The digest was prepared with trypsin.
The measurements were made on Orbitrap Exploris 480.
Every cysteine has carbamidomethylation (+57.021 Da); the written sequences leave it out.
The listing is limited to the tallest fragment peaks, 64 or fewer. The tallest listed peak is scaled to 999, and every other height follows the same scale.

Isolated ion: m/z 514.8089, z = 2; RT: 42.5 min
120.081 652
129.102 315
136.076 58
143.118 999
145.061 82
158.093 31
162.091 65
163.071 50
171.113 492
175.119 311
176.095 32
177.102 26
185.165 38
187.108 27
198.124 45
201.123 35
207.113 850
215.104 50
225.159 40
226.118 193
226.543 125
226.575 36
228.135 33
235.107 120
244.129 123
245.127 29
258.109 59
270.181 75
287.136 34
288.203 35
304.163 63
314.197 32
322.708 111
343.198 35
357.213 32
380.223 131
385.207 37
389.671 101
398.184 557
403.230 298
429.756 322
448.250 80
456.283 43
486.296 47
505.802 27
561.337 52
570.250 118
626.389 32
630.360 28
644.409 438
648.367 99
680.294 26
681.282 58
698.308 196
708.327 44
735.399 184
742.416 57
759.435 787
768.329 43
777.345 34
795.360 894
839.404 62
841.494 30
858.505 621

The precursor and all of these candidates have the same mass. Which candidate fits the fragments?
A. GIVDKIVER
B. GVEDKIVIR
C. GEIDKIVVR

The answer is A.

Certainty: 0.99
Marked peaks:
- a2+, 143.118
- y6+, 759.435
- y7+, 858.505
- b2+, 171.113
- y5+, 644.409
- y7++, 429.756
- y1+, 175.119
- y3+, 403.230
- y6++, 380.223
- int. DK, 244.129
- y5++, 322.708
- b3+, 270.181
- y2+, 304.163
- y6-NH3+, 742.416
- int. VD, 215.104
- y8++, 486.296
- int. IVDK, 456.283
- b4+, 385.207
- int. VDK, 343.198
- y2-NH3+, 287.136
- b6+, 626.389
- y5-NH3++, 314.197
- a4+, 357.213
- y1-NH3+, 158.093
- prec-H2O++, 505.802
- int. VD-CO, 187.108